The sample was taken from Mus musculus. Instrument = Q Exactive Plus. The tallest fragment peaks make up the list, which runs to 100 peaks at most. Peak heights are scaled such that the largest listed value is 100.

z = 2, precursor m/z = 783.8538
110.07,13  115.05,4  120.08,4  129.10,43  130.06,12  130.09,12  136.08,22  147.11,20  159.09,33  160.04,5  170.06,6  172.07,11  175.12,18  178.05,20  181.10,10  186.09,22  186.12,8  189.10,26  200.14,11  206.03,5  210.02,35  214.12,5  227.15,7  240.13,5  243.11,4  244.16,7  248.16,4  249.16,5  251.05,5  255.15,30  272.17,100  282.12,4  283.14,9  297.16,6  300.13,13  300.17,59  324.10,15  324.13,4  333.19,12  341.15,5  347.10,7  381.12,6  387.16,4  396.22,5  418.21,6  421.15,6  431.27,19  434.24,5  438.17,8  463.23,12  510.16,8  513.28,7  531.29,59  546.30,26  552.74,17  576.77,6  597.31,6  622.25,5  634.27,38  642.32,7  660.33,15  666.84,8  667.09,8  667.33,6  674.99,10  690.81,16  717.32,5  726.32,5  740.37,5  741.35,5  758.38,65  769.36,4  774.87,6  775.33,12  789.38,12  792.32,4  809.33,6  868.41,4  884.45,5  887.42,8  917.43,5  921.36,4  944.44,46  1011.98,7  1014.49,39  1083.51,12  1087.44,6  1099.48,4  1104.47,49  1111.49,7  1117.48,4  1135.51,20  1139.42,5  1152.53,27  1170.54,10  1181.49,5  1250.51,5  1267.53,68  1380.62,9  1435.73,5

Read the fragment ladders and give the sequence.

The precursor ion at m/z 783.8538 carries charge 2+, so its neutral mass is 1565.693 Da.

The y series goes from the C-terminus, and its starting value is water plus a proton (19.018):
y1 147.11: +128.09 = K
y3 431.27: +284.16 = possibly Q + R
y4 546.30: +115.03 = D
y6 758.38: +212.08 = possibly D + P
y7 887.42: +129.04 = E
y8 944.44: +57.02 = G
y9 1104.47: +160.03 = C(+57.02)
y10 1267.53: +163.06 = Y
y11 1380.62: +113.09 = L/I
Difference between MH+ and the last y ion: 186.08 = W

b ladder as read from the N-terminus, with a proton (1.007) as the base:
b2 300.17: +299.16 = possibly L/I + W
b3 463.23: +163.06 = Y
b(n) 809.33: +346.10 = possibly C(+57.02) + W

The steps fix WLYC(cam)GE[212.08 Da]D[284.16 Da]K, where a mass stands for residues that they leave open. Mass does not tell L from I, so L stands for either.

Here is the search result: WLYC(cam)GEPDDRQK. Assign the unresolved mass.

212.08 = PD (calculated 212.080)
284.16 = RQ (calculated 284.160)
Calculated mass 1565.693 Da; observed 1565.693 Da.

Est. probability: 0.99
Interpreted peaks:
ion	m/z
y1-H2O	129.10
y1-NH3	130.09
imm Y	136.08
y1	147.11
imm W	159.09
a2	272.17
b2	300.17
int YC(cam)	324.10
int C(cam)GE	347.10
int YC(cam)G	381.12
int DDR	387.16
y3	431.27
b3	463.23
int YC(cam)GE	510.16
y4	546.30
y9 2+	552.74
y10 2+	634.27
y11 2+	690.81
y6-H2O	740.37
y6-NH3	741.35
y6	758.38
p-NH3 2+	775.33
b6	809.33
y7	887.42
y8	944.44
y9-NH3	1087.44
y9	1104.47
y10-NH3	1250.51
y10	1267.53
y11	1380.62